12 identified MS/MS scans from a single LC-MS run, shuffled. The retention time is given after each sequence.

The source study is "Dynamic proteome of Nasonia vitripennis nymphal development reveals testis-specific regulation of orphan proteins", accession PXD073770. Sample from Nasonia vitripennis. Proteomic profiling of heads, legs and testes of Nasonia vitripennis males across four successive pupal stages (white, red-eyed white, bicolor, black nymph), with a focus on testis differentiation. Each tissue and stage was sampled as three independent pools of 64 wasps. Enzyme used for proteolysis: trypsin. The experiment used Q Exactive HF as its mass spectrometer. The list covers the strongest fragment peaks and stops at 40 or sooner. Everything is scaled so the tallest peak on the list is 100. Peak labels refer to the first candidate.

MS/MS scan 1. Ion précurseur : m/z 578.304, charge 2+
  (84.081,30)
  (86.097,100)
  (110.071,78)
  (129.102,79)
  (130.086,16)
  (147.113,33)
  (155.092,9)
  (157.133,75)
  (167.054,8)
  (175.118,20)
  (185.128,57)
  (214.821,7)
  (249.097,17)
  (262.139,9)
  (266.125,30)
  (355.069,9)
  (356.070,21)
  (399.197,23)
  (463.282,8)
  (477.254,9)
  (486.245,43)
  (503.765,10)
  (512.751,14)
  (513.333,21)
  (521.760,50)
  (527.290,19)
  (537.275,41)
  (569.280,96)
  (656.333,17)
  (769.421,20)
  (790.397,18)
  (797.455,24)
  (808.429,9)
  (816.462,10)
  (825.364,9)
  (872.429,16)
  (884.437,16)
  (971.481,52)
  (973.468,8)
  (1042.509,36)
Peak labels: y1 (147.113) | y2 (262.139) | y3 (399.197) | y4 (527.290) | y5 (656.333) | y6 (769.421) | y7 (884.437) | y8 (971.481) | y8++ (486.245) | y9 (1042.509) | y9++ (521.760) | b2 (185.128) | y1-H2O (129.102) | y1-NH3 (130.086) | y9-H2O++ (512.751) | a2 (157.133) | K-NH3 immonium (84.081) | L/I immonium (86.097) | H immonium (110.071)
Candidates, best first:
1. IASDIEKHDK [very high]
Eluted at 10.3 min

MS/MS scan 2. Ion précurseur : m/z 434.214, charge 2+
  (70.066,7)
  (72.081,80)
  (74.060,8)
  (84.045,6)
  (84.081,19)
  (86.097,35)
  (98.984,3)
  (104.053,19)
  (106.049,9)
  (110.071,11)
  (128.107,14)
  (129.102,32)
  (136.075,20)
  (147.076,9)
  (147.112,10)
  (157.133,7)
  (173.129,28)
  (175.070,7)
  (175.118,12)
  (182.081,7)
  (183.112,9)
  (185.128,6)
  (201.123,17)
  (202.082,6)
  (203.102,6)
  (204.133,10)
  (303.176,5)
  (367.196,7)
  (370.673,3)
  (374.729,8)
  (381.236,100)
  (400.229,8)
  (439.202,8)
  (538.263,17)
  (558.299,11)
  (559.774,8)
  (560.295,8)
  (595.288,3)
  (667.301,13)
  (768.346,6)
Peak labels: y1 (147.112) | y2 (204.133) | y3 (367.196) | y5 (538.263) | y6 (667.301) | y7 (768.346) | b2 (201.123) | y1-H2O (129.102) | b2-H2O (183.112) | a2 (173.129) | V immonium (72.081) | T immonium (74.060) | E-H2O immonium (84.045) | K-NH3 immonium (84.081) | Y immonium (136.075)
Candidates, best first:
1. VTEGNYGK [very high]
Eluted at 11.6 min

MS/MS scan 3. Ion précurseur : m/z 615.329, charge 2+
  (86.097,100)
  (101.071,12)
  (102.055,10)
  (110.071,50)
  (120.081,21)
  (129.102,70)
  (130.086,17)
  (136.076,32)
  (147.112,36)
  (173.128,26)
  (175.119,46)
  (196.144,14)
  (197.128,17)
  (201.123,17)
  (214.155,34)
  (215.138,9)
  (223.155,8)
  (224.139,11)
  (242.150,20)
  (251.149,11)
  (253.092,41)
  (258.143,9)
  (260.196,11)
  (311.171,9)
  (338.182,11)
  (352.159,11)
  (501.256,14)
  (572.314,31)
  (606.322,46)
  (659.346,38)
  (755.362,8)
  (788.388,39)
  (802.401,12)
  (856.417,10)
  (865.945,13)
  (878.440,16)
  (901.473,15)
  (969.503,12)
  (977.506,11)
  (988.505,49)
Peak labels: y1 (175.119) | y6 (572.314) | y7 (659.346) | y8 (788.388) | y9 (901.473) | y10 (988.505) | b2 (242.150) | b2-H2O (224.139) | b3-H2O (311.171) | a1 (101.071) | a2 (214.155) | precursor-H2O++ (606.322) | int(LS-CO) (173.128) | int(LS) (201.123) | L/I immonium (86.097) | E immonium (102.055)
Candidates, best first:
1. QLSIESPSVGGR [very high]
Eluted at 43.5 min

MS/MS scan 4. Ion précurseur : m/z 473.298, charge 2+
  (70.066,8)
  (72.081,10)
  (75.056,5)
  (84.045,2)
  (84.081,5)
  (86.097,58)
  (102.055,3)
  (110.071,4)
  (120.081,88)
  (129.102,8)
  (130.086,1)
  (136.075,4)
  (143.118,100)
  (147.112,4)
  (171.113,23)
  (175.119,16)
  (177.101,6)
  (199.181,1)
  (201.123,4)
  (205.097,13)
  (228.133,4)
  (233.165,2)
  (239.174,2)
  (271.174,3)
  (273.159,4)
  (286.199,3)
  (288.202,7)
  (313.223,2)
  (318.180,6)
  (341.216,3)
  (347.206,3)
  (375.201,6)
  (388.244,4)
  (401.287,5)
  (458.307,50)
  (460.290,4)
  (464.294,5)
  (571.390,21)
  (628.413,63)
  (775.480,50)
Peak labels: y1 (175.119) | y2 (288.202) | y3 (401.287) | y4 (458.307) | y5 (571.390) | y5++ (286.199) | y6 (628.413) | y7 (775.480) | y7++ (388.244) | b2 (171.113) | b3 (318.180) | b4 (375.201) | y2-NH3 (271.174) | a2 (143.118) | a4 (347.206) | precursor-H2O++ (464.294) | int(FG-CO) (177.101) | int(FG) (205.097) | int(GLG) (228.133) | int(GLGL) (341.216) | L/I immonium (86.097) | F immonium (120.081)
Candidates, best first:
1. GIFGLGLIR [very high]
Eluted at 81.7 min

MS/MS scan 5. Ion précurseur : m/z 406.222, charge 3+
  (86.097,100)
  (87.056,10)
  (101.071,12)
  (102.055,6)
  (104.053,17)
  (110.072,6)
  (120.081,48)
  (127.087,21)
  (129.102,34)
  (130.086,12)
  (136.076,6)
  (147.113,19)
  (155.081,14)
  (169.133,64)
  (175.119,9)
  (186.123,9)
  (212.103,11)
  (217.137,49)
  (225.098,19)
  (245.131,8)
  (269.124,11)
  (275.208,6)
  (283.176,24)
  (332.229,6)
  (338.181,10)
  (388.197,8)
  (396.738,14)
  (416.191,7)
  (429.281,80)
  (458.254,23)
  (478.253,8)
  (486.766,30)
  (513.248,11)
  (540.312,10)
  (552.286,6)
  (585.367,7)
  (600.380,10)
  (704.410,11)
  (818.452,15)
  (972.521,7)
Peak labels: y1 (147.113) | y2 (275.208) | y3 (332.229) | y4 (429.281) | y6 (704.410) | y7 (818.452) | y8++ (458.254) | y9 (972.521) | y9++ (486.766) | y10++ (552.286) | b2 (245.131) | b5 (513.248) | y1-H2O (129.102) | y1-NH3 (130.086) | y5-NH3 (540.312) | y9-NH3++ (478.253) | a2 (217.137) | int(GP-CO) (127.087) | int(GP) (155.081) | int(GK) (186.123) | int(PN) (212.103) | int(GPN) (269.124) | int(PGK) (283.176) | int(GPNF) (416.191) | L/I immonium (86.097) | N immonium (87.056) | Q immonium (101.071) | M immonium (104.053) | F immonium (120.081)
Candidates, best first:
1. IMGPNFQPGKK [very high]
Eluted at 30.3 min

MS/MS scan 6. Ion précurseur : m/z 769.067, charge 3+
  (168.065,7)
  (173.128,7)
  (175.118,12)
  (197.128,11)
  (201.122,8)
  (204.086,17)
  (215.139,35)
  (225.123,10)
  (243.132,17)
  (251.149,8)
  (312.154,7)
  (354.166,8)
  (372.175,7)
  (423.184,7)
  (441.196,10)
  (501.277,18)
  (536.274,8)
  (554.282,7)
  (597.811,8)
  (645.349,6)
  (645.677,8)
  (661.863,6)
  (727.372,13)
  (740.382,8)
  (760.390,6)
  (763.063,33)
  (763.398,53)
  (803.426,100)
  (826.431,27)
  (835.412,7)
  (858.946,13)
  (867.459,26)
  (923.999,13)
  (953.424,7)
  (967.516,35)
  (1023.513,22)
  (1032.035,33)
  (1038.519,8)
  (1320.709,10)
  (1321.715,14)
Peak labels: y1 (175.118) | y4 (501.277) | y6 (727.372) | y7 (826.431) | y9 (1038.519) | y10++ (597.811) | y11++ (661.863) | y13++ (803.426) | y14++ (867.459) | y15++ (923.999) | y16++ (967.516) | y16+++ (645.349) | y17++ (1032.035) | b2 (243.132) | b3 (372.175) | b12++ (740.382) | y14-NH3++ (858.946) | y17-NH3++ (1023.513) | b2-H2O (225.123) | b3-H2O (354.166) | b4-H2O (441.196) | b5-H2O (554.282) | a2 (215.139) | precursor-H2O+++ (763.063) | precursor-NH3+++ (763.398) | int(SL-CO) (173.128) | int(VP) (197.128) | int(SL) (201.122) | int(PDV) (312.154)
Candidates, best first:
1. ELESLQPWKRPDVPEPQTR [very high]
Eluted at 52.0 min

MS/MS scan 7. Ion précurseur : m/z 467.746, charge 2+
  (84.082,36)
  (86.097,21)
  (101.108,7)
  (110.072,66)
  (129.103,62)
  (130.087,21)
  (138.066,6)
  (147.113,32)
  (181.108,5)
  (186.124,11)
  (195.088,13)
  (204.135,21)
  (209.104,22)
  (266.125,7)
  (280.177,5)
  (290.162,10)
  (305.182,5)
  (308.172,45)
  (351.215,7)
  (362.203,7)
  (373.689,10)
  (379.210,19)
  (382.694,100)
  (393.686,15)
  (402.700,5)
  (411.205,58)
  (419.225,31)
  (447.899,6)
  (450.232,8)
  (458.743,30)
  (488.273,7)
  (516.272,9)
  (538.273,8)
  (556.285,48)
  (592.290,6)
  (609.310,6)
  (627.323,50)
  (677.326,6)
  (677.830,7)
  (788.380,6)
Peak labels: y1 (147.113) | y2 (204.135) | y3 (305.182) | y4 (362.203) | y5 (419.225) | y6 (556.285) | y7 (627.323) | y8++ (382.694) | y9++ (411.205) | b3 (308.172) | b4 (379.210) | b5 (516.272) | b9 (788.380) | y1-H2O (129.103) | y1-NH3 (130.087) | y2-H2O (186.124) | y6-H2O (538.273) | y7-H2O (609.310) | y8-H2O++ (373.689) | b3-H2O (290.162) | a3 (280.177) | a4 (351.215) | a5 (488.273) | precursor-H2O++ (458.743) | int(HA-CO) (181.108) | int(GH) (195.088) | int(HA) (209.104) | int(GHA) (266.125) | K-NH3 immonium (84.082) | L/I immonium (86.097) | K immonium (101.108) | H immonium (110.072)
Candidates, best first:
1. LGHAHGGTGK [very high]
Eluted at 3.5 min

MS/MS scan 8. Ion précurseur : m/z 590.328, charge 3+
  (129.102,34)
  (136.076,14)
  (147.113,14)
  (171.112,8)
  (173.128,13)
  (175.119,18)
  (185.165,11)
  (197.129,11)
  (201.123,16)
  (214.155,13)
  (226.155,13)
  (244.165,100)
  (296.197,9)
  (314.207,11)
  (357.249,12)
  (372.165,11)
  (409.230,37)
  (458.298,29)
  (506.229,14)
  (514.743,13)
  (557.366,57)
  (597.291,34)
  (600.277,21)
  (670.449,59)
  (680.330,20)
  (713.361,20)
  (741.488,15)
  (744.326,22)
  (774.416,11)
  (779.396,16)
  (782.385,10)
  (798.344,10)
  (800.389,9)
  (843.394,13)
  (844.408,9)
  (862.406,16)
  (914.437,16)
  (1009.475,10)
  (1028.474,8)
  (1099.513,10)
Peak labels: y1 (147.113) | y2 (244.165) | y3 (357.249) | y4 (458.298) | y5 (557.366) | y6 (670.449) | y7 (741.488) | b3 (372.165) | b5 (600.277) | b6 (713.361) | b7 (800.389) | b8 (914.437) | b9 (1028.474) | b9++ (514.743) | b10 (1099.513) | y1-H2O (129.102) | y2-H2O (226.155) | b7-H2O (782.385) | b9-NH3++ (506.229) | int(LS-CO) (173.128) | int(LS) (201.123) | int(LVT-H2O) (296.197) | int(LVT) (314.207)
Candidates, best first:
1. FSHLDLSNNALVTLPK [high]
Eluted at 68.8 min

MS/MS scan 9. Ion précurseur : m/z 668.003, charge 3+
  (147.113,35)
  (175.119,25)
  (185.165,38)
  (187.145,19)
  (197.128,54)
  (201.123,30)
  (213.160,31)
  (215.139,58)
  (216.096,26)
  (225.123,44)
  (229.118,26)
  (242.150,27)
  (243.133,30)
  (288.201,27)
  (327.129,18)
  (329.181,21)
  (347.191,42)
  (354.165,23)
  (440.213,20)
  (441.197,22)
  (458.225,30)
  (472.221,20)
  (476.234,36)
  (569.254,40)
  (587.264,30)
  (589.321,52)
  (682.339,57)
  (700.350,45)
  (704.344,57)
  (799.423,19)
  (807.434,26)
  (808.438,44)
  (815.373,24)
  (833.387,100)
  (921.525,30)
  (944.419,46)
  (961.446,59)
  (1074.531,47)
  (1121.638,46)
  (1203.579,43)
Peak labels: y1 (147.113) | y3 (347.191) | y4 (476.234) | y5 (589.321) | y6 (704.344) | y7 (833.387) | y8 (961.446) | y9 (1074.531) | y10 (1203.579) | b2 (243.133) | b5 (587.264) | b6 (700.350) | b7 (799.423) | y3-H2O (329.181) | y4-H2O (458.225) | y7-H2O (815.373) | y8-NH3 (944.419) | y8-H2O++ (472.221) | b2-H2O (225.123) | b3-H2O (354.165) | b4-H2O (441.197) | b5-H2O (569.254) | b6-H2O (682.339) | a2 (215.139) | int(LV-CO) (185.165) | int(VE-CO) (201.123) | int(LV) (213.160) | int(SQ) (216.096) | int(VE) (229.118) | int(QL) (242.150)
Candidates, best first:
1. ELESQLVELQEDLEAEK [very high]
Eluted at 82.8 min

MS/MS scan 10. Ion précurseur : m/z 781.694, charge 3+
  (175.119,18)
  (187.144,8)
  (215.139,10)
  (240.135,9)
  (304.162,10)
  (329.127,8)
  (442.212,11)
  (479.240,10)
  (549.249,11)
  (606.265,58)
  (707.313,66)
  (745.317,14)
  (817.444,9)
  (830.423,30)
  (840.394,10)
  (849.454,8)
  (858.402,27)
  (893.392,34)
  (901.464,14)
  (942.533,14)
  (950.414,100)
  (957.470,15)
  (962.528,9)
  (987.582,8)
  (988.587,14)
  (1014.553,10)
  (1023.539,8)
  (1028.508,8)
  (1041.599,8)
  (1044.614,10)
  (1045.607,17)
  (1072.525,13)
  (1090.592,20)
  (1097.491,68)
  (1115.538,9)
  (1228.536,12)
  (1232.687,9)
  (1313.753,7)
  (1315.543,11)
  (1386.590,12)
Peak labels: y1 (175.119) | y2 (304.162) | y4 (549.249) | y5 (606.265) | y6 (707.313) | y7 (893.392) | y8 (950.414) | y9 (1097.491) | y11 (1315.543) | y12 (1386.590) | b2 (215.139) | b7 (745.317) | b8 (858.402) | b9 (957.470) | b10 (1028.508) | b11 (1115.538) | b8-H2O (840.394) | a2 (187.144) | int(PC(+57.02)A) (329.127) | int(PC(+57.02)AL) (442.212)
Candidates, best first:
1. LTDSPC(+57.02)ALVASMFGWTGNMER [very high]
Eluted at 89.7 min

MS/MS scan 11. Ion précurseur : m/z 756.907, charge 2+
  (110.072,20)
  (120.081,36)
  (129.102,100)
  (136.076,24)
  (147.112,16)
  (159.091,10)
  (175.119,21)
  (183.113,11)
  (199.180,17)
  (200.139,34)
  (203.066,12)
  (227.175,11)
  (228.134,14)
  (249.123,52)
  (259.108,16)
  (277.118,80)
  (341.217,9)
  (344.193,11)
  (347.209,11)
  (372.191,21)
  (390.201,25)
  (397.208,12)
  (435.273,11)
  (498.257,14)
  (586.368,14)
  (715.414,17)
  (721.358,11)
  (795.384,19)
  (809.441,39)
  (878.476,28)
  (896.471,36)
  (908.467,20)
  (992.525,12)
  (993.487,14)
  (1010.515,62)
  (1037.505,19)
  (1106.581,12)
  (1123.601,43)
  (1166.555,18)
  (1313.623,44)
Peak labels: y1 (147.112) | y3 (397.208) | y4 (498.257) | y7 (809.441) | y8 (896.471) | y9 (1010.515) | y10 (1123.601) | b2 (277.118) | b3 (390.201) | y1-H2O (129.102) | y9-NH3 (993.487) | y10-NH3 (1106.581) | b2-H2O (259.108) | b3-H2O (372.191) | a2 (249.123) | int(IL-CO) (199.180) | int(IL) (227.175) | int(LN) (228.134) | int(ILN) (341.217) | F immonium (120.081) | Y immonium (136.076)
Candidates, best first:
1. EFILNSPTLTSYK [high]
Apparently also in the isolation window: AKFEELNMDLFR/2 at m/z 756.88, with y1 (175.119) | b2 (200.139) | b3 (347.209) | y3 (435.273) | y6 (795.384) | y7 (908.467) | y8 (1037.505) | y9 (1166.555) | y10 (1313.623)
Eluted at 71.7 min

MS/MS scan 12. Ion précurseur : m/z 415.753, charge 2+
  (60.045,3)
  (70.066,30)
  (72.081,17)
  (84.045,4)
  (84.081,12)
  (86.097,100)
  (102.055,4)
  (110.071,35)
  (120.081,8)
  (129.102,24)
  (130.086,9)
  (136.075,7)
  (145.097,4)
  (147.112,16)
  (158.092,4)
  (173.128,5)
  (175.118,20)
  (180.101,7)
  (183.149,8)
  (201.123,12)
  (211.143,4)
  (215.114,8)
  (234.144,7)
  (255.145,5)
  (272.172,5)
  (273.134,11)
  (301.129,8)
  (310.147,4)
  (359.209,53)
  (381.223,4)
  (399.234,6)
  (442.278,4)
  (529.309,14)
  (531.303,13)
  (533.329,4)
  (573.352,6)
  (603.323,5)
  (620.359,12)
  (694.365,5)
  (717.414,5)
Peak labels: y1 (147.112) | y2 (234.144) | y5 (533.329) | y6 (620.359) | y7 (717.414) | y7++ (359.209) | b2 (211.143) | y1-H2O (129.102) | y1-NH3 (130.086) | a2 (183.149) | int(SL-CO) (173.128) | int(SL) (201.123) | S immonium (60.045) | P immonium (70.066) | V immonium (72.081) | K-NH3 immonium (84.081) | L/I immonium (86.097)
Candidates, best first:
1. LPSSLVSK [very high]
Eluted at 32.5 min